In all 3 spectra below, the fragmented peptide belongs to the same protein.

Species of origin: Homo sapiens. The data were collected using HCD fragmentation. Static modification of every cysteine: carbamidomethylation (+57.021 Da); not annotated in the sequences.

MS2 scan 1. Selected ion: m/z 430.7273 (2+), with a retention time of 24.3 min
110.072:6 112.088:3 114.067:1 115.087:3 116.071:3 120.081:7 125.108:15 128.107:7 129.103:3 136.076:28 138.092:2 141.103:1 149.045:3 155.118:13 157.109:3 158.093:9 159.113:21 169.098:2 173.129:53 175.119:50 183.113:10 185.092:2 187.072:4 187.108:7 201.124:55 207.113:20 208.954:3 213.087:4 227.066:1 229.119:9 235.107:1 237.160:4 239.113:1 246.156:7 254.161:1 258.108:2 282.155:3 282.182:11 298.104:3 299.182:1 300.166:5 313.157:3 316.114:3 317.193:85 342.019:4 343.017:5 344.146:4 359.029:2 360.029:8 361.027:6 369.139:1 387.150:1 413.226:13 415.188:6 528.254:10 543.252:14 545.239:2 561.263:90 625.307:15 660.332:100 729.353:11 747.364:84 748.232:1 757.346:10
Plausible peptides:
1) LSVEDAAR: 0.99
Peak labels: 112.088 [imm(R-NH3)], 157.109 [y1-H2O], 158.093 [y1-NH3], 159.113 [SV-CO internal], 169.098 [SV-H2O internal], 173.129 [a2], 175.119 [y1], 183.113 [b2-H2O], 187.072 [DA internal], 187.108 [SV internal], 201.124 [b2], 229.119 [VE internal], 246.156 [y2], 258.108 [DAA internal], 282.182 [b3-H2O], 298.104 [EDA-H2O internal], 299.182 [y3-H2O], 300.166 [y3-NH3], 316.114 [EDA internal], 317.193 [y3], 344.146 [VED internal], 387.150 [EDAA internal], 543.252 [y5-H2O], 561.263 [y5], 660.332 [y6], 729.353 [y7-H2O], 747.364 [y7]

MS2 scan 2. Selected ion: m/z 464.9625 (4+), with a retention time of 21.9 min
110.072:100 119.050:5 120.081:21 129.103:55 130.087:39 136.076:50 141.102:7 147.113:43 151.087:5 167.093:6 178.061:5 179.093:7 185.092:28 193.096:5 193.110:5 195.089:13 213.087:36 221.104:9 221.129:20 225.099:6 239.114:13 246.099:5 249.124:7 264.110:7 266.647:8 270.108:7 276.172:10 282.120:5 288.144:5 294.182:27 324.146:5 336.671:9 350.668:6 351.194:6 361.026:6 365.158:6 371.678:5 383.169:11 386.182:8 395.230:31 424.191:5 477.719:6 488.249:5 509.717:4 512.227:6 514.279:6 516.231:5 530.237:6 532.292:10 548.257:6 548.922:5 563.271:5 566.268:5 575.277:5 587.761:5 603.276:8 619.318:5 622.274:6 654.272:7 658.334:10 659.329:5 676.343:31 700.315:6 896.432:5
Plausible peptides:
1) PDGHRHM(ox)NGYGSHTFK: 0.99
Peak labels: 110.072 [imm(H)], 120.081 [imm(F)], 129.103 [y1-H2O], 130.087 [y1-NH3], 136.076 [imm(Y)], 147.113 [y1], 167.093 [GH-CO internal], 185.092 [a2], 195.089 [GH internal], 213.087 [b2], 221.104 [HT-H2O internal], 221.129 [TF-CO internal], 225.099 [SH internal], 239.114 [HT internal], 249.124 [TF internal], 264.110 [GSH-H2O internal], 266.647 [y4 2+], 270.108 [b3], 276.172 [y2-H2O], 282.120 [GSH internal], 294.182 [y2], 350.668 [b6 2+], 383.169 [GSHT internal], 386.182 [HTF internal], 395.230 [y3], 424.191 [b7 2+], 488.249 [GHRH internal], 509.717 [b9 2+], 514.279 [y4-H2O], 532.292 [y4], 548.922 [y14 3+], 563.271 [b5], 619.318 [y5], 654.272 [b12-H2O 2+], 658.334 [y6-H2O], 676.343 [y6], 896.432 [y8]

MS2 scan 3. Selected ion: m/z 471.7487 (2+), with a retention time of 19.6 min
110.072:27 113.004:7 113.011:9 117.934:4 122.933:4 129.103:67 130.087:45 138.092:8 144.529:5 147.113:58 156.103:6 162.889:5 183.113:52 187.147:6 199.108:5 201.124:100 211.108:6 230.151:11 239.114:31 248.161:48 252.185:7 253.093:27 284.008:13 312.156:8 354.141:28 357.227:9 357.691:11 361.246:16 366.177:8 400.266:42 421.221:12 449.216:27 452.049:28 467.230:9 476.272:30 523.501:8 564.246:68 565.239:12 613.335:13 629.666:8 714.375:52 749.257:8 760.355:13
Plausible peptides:
1) EVTHDITK: 0.99
Peak labels: 110.072 [imm(H)], 129.103 [y1-H2O], 130.087 [y1-NH3], 147.113 [y1], 201.124 [a2], 211.108 [b2-H2O], 230.151 [y2-H2O], 239.114 [TH internal], 248.161 [y2], 253.093 [HD internal], 312.156 [b3-H2O], 354.141 [THD internal], 357.691 [y6 2+], 361.246 [y3], 366.177 [HDI internal], 449.216 [b4-H2O], 467.230 [b4], 476.272 [y4], 564.246 [b5-H2O], 613.335 [y5], 714.375 [y6]

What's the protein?
Catalase (CAT, P04040).

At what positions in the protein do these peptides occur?
EVTHDITK (86-93), PDGHRHMNGYGSHTFK (206-221), LSVEDAAR (245-252).

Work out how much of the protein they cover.
32 out of 527 residues (6%).